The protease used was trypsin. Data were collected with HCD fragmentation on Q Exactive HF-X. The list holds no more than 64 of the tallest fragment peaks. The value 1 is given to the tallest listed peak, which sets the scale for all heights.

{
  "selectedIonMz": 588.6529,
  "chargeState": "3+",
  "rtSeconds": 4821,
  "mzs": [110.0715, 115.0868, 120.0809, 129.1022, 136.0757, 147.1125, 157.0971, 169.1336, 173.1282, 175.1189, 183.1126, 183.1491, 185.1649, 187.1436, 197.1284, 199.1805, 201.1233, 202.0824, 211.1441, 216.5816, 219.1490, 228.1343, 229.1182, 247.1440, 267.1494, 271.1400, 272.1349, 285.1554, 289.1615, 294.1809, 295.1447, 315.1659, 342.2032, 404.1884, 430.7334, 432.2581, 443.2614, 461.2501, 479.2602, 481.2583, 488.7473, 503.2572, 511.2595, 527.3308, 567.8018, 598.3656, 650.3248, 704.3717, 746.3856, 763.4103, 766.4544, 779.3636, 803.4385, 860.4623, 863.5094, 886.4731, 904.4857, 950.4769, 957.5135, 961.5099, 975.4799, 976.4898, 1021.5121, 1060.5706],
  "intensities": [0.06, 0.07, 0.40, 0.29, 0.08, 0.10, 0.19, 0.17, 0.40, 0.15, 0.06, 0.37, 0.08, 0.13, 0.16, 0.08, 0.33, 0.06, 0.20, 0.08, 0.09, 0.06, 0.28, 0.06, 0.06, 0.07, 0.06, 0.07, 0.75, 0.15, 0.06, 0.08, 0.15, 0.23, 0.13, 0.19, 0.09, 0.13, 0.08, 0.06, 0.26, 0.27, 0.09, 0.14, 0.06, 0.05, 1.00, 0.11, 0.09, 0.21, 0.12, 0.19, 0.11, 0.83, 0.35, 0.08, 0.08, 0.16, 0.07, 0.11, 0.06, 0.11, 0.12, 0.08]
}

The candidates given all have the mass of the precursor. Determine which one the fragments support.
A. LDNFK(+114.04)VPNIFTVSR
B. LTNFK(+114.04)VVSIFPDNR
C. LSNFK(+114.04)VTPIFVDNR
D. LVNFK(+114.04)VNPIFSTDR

Best fit: C
Matched b and y ions by option: 2 for A, 3 for B, 16 for C and 1 for D.

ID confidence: very strong
Fragment annotation: 650.3248 -> y5 | 860.4623 -> y7 | 289.1615 -> y2 | 120.0809 -> immonium F | 173.1282 -> a2 | 183.1491 -> internal PI-CO | 201.1233 -> b2 | 503.2572 -> y4 | 404.1884 -> y3 | 763.4103 -> y6 | 211.1441 -> internal PI | 175.1189 -> y1 | 430.7334 -> y7^2+ | 961.5099 -> y8 | 704.3717 -> b5 | 803.4385 -> b6 | 746.3856 -> y6-NH3 | 219.1490 -> internal FV-CO | 443.2614 -> internal K(+114.04)VT | 886.4731 -> b7-H2O | 315.1659 -> b3 | 904.4857 -> b7 | 1060.5706 -> y9 | 272.1349 -> y2-NH3 | 183.1126 -> b2-H2O | 202.0824 -> internal SN | 481.2583 -> y8^2+ | 247.1440 -> internal FV